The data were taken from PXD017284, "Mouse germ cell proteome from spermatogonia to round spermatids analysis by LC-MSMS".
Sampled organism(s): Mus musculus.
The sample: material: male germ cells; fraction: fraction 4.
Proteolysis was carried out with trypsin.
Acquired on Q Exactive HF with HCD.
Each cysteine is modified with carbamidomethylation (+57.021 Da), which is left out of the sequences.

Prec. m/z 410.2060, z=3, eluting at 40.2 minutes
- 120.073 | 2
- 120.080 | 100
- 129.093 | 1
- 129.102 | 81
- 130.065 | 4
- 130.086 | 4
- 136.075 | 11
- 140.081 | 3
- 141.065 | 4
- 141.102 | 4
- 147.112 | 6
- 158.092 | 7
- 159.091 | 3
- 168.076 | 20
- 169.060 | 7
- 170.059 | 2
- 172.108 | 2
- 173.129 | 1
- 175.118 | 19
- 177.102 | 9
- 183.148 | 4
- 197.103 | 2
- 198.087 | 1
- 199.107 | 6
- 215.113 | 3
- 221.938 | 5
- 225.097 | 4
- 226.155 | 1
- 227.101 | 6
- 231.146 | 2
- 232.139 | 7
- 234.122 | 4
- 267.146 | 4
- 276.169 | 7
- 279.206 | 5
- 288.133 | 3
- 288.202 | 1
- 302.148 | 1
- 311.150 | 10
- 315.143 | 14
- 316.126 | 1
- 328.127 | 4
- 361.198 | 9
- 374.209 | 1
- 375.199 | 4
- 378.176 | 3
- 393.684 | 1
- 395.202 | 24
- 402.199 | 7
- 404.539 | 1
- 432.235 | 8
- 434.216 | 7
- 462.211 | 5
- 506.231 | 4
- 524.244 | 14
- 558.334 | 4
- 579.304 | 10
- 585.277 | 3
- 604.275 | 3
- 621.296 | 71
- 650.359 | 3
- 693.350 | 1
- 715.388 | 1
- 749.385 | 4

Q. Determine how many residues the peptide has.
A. Residues: 10.

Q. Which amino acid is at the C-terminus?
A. The residue is arginine (R).

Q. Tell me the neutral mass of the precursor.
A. Multiplying (m/z − 1.00728) by 3 gives a neutral mass of 1227.596 Da.

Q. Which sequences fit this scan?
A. QGFFKPEYGR
Confidence in the match: 99%
Other candidates: none

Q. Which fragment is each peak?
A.
| m/z | ion |
|---|---|
| 175.118 | y1 |
| 232.139 | y2 |
| 395.202 | y3 |
| 524.244 | y4 |
| 621.296 | y5 |
| 311.150 | y5++ |
| 749.385 | y6 |
| 375.199 | y6++ |
| 215.113 | y2-NH3 |
| 378.176 | y3-NH3 |
| 506.231 | y4-H2O |
| 604.275 | y5-NH3 |
| 302.148 | y5-H2O++ |
| 168.076 | b2-H2O |
| 169.060 | b2-NH3 |
| 315.143 | b3-H2O |
| 316.126 | b3-NH3 |
| 462.211 | b4-H2O |
| 158.092 | a2 |
| 199.107 | int(PE-CO) |
| 226.155 | int(KP) |
| 227.101 | int(PE) |
| 276.169 | int(FK) |
| 120.080 | F immonium |
| 136.075 | Y immonium |